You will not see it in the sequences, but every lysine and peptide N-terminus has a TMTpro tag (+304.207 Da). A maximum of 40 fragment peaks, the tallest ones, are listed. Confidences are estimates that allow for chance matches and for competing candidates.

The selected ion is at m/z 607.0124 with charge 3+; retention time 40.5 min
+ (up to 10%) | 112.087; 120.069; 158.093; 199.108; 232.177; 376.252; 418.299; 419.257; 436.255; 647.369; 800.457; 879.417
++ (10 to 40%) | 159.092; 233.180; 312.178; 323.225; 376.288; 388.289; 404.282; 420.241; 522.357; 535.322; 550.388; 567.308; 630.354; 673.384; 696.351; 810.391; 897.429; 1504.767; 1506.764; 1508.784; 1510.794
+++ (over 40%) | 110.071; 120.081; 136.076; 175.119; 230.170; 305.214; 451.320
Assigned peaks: 112.09 is immonium R-NH3, 136.08 is immonium Y, 159.09 is immonium W, 305.21 is tag ion, 436.26 is y4++, 451.32 is y1+, 522.36 is y2+, 630.35 is b3-NH3+, 647.37 is b3+, 800.46 is b5-NH3+
Likeliest peptide: GREIGMWYAK
ID confidence: highly likely, 90%
Error: +2.5 ppm; Explained intensity: 30%; Backbone bonds with an ion: 4 of 9; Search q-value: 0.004; Source protein: ATP-dependent DNA/RNA helicase DHX36 (DHX36, Q9H2U1); Protein positions: 59-68

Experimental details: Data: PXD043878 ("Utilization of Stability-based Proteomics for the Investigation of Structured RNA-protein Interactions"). Organism: Homo sapiens. Recorded for this sample: strain: LNCaP; material: nuclear lysate. Protein cleavage by trypsin. Instrument: Orbitrap Exploris 480, HCD.